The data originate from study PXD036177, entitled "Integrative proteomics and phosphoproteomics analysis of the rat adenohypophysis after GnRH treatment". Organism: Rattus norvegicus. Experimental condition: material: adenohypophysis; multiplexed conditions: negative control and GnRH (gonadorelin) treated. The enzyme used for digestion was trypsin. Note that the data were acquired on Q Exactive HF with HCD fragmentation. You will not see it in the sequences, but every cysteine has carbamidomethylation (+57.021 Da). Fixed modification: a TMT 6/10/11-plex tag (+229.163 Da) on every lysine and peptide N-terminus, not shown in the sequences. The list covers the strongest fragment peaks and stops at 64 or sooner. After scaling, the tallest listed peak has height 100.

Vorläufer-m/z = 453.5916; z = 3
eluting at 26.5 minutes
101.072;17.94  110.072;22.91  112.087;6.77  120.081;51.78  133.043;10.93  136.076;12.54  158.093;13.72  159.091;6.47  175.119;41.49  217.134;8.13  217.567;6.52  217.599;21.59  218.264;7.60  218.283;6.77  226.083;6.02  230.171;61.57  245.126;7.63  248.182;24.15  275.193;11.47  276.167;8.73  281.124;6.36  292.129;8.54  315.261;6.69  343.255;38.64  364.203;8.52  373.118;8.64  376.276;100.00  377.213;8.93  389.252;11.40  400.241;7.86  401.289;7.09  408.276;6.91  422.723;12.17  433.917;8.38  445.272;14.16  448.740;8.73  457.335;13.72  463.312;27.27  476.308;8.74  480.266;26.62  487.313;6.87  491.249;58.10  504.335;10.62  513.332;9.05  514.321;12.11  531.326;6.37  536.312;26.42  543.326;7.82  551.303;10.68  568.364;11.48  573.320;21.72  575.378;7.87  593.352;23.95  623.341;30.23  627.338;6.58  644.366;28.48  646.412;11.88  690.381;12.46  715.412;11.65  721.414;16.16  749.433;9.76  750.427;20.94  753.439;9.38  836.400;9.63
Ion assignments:
175.119,y1
401.289,y3
715.412,y6
573.320,b4
158.093,y1-NH3
627.338,b5-NH3
101.072,immonium Q
112.087,immonium R-NH3
230.171,tag ion
Suggested sequence: QSAGAANELLR
Chance of being right: 0.90
Also possible: none in contention
PTMs: only the fixed ones
Monoisotopic mass: 1357.7517 Da
Cleavages seen: 4 of 10
Neutral mass: 1357.753 Da
Order not shown by the fragments: Q1-G4, A6-E8